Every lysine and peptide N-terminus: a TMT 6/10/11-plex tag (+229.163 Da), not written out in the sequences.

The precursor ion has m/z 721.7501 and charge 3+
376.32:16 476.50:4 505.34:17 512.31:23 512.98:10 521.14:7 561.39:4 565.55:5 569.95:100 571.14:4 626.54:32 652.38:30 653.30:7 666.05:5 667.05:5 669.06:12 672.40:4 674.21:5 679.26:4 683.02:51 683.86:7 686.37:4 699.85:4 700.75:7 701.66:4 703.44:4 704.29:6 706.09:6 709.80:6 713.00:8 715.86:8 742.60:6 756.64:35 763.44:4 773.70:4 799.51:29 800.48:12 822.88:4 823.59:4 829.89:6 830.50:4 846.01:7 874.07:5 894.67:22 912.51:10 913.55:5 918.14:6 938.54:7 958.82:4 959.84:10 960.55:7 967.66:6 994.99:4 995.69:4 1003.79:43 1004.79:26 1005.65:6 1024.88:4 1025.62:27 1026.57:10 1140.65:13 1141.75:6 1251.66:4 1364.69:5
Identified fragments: 376.32 y1; 505.34 y2; 512.31 b7 2+; 569.95 b8 2+; 626.54 b9 2+; 652.38 y3; 653.30 y3 isotope; 683.02 b10 2+; 756.64 b11 2+; 763.44 b5-NH3; 799.51 y4; 800.48 y4 isotope; 829.89 b12 2+; 846.01 y12 2+; 894.67 b13 2+; 912.51 y5; 913.55 y5 isotope; 1025.62 y6; 1026.57 y6 isotope; 1140.65 y7; 1141.75 y7 isotope; 1251.66 b9; 1364.69 b10
What it could be: {"SRPPLQDDLLFFEK": 0.99}
Modifications: only the fixed ones; Molecular formula: C95[13C]8H161N21[15N]2O27; Intensity explained: 62%; Cleavages seen: 8 of 13; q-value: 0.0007; Protein: Mitochondrial fission regulator 1 (MTFR1, Q15390); Residues: 99-112; Measured neutral mass: 2162.228 Da; Order taken from the database: S1-R2, P3-D7

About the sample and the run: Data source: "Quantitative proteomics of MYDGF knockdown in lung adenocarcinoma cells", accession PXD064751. The sample material stems from Homo sapiens. The proteins underwent trypsin digestion. The instrument in this experiment was Orbitrap Fusion Lumos; ions were fragmented by CID. Low-resolution MS/MS; allow 0.5 m/z on fragment masses.